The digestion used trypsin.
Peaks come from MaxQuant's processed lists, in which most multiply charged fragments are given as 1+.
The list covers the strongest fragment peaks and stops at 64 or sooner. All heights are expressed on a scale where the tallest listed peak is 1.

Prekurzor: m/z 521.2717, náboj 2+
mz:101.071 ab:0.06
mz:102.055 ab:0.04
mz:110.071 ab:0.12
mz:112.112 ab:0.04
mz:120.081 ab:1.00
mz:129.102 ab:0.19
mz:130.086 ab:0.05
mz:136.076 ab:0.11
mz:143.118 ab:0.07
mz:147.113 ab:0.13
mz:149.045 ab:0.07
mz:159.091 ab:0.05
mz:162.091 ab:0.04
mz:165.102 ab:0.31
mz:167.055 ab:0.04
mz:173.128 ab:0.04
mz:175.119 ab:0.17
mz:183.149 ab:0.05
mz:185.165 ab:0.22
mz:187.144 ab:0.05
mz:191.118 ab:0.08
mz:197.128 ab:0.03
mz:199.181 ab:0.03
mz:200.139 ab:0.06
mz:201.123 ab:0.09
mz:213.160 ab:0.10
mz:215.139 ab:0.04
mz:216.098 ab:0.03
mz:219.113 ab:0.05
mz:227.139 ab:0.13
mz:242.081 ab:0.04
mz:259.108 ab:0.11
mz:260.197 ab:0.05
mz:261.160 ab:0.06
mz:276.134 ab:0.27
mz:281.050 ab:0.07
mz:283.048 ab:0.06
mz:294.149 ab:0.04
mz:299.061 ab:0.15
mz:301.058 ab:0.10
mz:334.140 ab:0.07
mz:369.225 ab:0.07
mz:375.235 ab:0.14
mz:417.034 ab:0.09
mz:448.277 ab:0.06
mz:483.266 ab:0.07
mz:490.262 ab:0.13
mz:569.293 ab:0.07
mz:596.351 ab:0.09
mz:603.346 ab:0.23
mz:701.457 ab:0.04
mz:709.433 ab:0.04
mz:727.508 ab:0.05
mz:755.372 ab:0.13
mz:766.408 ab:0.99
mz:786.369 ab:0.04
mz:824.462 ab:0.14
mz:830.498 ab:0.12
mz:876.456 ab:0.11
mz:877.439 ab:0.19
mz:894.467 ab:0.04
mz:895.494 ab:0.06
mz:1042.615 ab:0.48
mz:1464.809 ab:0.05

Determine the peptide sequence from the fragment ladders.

A neutral mass of 1040.529 Da follows from the precursor at m/z 521.2717 with charge 2+.

The y series goes from the C-terminus, and its starting value is water plus a proton (19.018):
y1 175.119: +156.101 = R
y3 375.235: +200.116 = a gap that could be L/I + S, or T + V
y4 490.262: +115.027 = D
y5 603.346: +113.084 = L/I
y6 766.408: +163.062 = Y
y7 894.467: +128.059 = Q
From: last y ion; to: whole peptide (MH+); difference: 147.07 = F

Partial sequence: FQYLD<200.116>R. L = Leu or Ile.

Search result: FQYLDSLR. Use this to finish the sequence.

Gap 200.116 -> SL (200.116)
Its calculated mass is 1040.529 Da, and the precursor gives 1040.529.

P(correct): 99%
Peak labels: 101.071 Q immonium, 120.081 F immonium, 136.076 Y immonium, 173.128 int(SL-CO), 175.119 y1, 201.123 int(SL), 259.108 b2-NH3, 276.134 b2, 375.235 y3, 490.262 y4, 603.346 y5, 766.408 y6, 876.456 y7-H2O, 877.439 y7-NH3, 894.467 y7